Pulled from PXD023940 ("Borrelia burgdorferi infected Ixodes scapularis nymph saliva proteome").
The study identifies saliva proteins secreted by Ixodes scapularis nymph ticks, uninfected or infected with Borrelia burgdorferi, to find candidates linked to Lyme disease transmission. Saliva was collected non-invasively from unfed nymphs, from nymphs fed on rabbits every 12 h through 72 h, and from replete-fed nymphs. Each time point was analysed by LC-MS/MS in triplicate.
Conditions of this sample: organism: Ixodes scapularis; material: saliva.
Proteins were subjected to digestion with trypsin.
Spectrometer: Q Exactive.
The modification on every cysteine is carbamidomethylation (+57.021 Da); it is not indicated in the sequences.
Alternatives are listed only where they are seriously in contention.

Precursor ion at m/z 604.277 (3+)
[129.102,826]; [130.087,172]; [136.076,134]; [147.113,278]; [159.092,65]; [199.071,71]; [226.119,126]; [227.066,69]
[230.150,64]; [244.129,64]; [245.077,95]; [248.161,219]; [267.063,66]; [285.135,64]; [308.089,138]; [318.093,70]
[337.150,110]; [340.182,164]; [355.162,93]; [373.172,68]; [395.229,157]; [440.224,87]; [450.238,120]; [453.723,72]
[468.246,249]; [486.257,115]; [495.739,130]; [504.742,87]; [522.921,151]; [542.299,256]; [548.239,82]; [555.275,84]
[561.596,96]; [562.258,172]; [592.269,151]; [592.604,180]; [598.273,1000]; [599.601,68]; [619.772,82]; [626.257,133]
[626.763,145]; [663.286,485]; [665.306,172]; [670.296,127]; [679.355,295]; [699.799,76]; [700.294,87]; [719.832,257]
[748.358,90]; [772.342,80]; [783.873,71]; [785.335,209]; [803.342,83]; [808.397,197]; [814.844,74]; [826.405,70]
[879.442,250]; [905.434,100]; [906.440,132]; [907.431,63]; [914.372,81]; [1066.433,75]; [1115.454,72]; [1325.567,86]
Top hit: EDKLSDDEAEHFFTK
Probability correct: 0.99
Other possibilities: -
Modified residues: none
Intensity explained: 74%
Bonds covered: 13 of 14
Protein match: Hemelipoglycoprotein, putative (IscW_ISCW021709, B7Q406)
Species: Ixodes scapularis
Precursor neutral mass: 1809.809 Da
Peak identities: y1-H2O (129.102), y1-NH3 (130.087), y1 (147.113), b2-H2O (227.066), y2-H2O (230.150), int. DK (244.129), b2 (245.077), y2 (248.161), int. HF (285.135), int. SDD (318.093), y5^2 (340.182), b3-H2O (355.162), b3 (373.172), y3 (395.229), y7^2 (440.224), b4-H2O (468.246), b4 (486.257), y8-H2O^2 (495.739), y8^2 (504.742), y13^3 (522.921), y4 (542.299), b5-H2O (555.275), y9^2 (562.258), precursor-H2O^3 (598.273), y10^2 (619.772), b11-H2O^2 (626.257), b11-H2O^2 M+1 (626.763), y11^2 (663.286), y5 (679.355), b12-H2O^2 (699.799), b12-NH3^2 (700.294), y12^2 (719.832), y13^2 (783.873), b7-H2O (785.335), b7 (803.342), y6 (808.397), y7 (879.442), b8-H2O (914.372), y11 (1325.567)